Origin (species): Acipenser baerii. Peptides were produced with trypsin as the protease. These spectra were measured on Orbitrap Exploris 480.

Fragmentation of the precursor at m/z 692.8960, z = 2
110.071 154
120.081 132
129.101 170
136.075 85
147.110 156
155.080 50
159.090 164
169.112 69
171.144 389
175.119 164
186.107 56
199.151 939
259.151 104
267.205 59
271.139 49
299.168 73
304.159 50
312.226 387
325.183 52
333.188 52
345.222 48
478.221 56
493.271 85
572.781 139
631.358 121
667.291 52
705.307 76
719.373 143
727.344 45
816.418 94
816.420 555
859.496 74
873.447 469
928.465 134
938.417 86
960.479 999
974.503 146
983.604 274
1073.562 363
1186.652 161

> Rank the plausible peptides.
VVIISGPPEAQFK [very high, 99%]

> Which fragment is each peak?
{"y(4)": 493.271, "y(6)": 719.373, "y(7)": 816.420, "y(8)": 873.447, "y(9)": 960.479, "y(10)": 1073.562, "y(11)": 1186.652, "b(3)": 312.226, "y(1)-H2O": 129.101, "GP internal": 155.080, "imm F": 120.081}

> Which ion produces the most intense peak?
m/z 960.479 is identified as y(9), representing the last 9 residues (SGPPEAQFK), charge 1+.

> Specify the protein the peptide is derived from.
Insulin-like growth factor 2 mRNA-binding protein 3-B (EOD39_2924, A0A444TXJ8, Acipenser ruthenus), residues 306 to 318.